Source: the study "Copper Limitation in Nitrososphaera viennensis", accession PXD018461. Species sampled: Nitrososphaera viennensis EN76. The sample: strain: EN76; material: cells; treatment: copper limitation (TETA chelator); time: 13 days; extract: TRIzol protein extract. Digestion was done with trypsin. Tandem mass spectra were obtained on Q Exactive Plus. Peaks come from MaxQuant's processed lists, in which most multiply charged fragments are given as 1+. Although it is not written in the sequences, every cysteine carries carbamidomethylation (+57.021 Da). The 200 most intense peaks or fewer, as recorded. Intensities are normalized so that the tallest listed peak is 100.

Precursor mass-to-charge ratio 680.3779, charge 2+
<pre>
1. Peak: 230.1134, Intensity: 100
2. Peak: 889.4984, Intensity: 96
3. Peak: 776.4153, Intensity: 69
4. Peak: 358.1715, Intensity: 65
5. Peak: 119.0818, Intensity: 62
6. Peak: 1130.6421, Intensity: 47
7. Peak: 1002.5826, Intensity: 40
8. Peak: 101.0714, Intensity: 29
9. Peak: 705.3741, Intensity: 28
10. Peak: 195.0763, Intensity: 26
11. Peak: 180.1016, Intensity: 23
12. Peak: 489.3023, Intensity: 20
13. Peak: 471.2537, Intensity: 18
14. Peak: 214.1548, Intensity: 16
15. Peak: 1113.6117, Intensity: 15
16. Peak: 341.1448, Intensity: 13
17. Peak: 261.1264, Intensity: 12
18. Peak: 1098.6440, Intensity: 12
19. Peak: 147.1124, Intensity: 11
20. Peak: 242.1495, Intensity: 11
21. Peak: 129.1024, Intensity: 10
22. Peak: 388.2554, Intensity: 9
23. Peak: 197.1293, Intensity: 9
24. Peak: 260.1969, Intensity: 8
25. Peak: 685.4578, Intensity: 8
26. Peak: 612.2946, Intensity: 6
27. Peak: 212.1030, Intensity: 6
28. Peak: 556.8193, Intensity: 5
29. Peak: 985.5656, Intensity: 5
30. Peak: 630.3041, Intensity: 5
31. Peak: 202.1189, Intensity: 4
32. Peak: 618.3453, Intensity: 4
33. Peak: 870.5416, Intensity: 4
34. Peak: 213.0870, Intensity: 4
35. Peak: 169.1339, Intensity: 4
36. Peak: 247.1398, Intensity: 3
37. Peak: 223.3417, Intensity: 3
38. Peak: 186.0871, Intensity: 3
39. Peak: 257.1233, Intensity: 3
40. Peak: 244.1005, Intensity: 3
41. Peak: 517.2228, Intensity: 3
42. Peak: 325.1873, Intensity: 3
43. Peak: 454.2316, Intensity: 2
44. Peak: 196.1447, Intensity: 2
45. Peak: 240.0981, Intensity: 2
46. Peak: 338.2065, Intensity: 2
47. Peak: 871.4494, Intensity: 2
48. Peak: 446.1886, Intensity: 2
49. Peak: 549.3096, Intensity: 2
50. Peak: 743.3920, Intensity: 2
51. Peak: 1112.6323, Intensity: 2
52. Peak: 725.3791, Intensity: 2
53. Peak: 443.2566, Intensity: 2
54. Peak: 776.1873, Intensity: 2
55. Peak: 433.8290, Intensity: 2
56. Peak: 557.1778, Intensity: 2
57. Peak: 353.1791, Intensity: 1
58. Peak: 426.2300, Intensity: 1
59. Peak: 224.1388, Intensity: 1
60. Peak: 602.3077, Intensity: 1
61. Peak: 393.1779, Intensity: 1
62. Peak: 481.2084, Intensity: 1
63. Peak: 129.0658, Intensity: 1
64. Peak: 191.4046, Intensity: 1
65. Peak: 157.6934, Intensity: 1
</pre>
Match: TQQIIASETGAIK (confidence 0.99)
Modified residues: none | Chemical formula: C58H102N16O21 | Calculated monoisotopic mass: 1358.7405 Da | Cleavages seen: 10 of 12 | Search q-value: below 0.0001 | Species: Nitrososphaera viennensis | Measured neutral mass: 1358.741 Da | Residues whose order the peaks leave open: T1-Q2, G10-A11
Peak identities: 230.1134 b2, 889.4984 y9, 776.4153 y8, 358.1715 b3, 1130.6421 y11, 1002.5826 y10, 101.0714 imm Q, 705.3741 y7, 489.3023 y5, 471.2537 b4, 214.1548 internal QI-28, 1113.6117 y11-17, 341.1448 b3-17, 147.1124 y1, 242.1495 internal QI, 129.1024 y1-18, 388.2554 y4, 260.1969 y2, 212.1030 b2-18, 556.8193 y11-18^2+, 202.1189 a2, 618.3453 y6, 213.0870 b2-17, 257.1233 internal QQ, 454.2316 b4-17, 871.4494 b8, 1112.6323 y11-18, 725.3791 b7-17, 129.0658 internal GA